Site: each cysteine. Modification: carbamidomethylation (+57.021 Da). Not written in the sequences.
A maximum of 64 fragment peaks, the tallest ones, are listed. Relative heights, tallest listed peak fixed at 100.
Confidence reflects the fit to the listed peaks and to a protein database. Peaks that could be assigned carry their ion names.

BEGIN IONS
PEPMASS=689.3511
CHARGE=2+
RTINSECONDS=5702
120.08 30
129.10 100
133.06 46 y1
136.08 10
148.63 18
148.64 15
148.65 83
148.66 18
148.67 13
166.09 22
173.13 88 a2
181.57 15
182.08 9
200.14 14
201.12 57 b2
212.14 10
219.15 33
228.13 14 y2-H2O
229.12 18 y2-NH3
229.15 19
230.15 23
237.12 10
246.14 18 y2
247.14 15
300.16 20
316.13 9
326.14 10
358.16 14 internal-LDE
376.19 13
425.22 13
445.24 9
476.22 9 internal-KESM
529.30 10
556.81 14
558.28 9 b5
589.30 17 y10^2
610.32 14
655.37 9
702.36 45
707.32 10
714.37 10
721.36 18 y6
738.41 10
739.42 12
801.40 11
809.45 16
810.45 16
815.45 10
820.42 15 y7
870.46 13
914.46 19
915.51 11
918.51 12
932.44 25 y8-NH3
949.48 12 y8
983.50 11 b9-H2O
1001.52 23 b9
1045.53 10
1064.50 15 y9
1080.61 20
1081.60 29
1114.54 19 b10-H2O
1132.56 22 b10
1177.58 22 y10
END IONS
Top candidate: SILDEVKESMIN
How sure: confident, 99%
Runners-up: none close
Formula: C58H100N14O22S
Calculated mass: 1376.6857 Da
Precursor error: +1.4 ppm
Explained intensity: 36%
Backbone bonds with an ion: 8 of 11
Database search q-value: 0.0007
Specificity: one end was not made by the enzyme

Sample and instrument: Biological source: Homo sapiens. Proteins were cut into peptides with chymotrypsin. The mass spectrometer used was Orbitrap Eclipse, with HCD as the fragmentation method.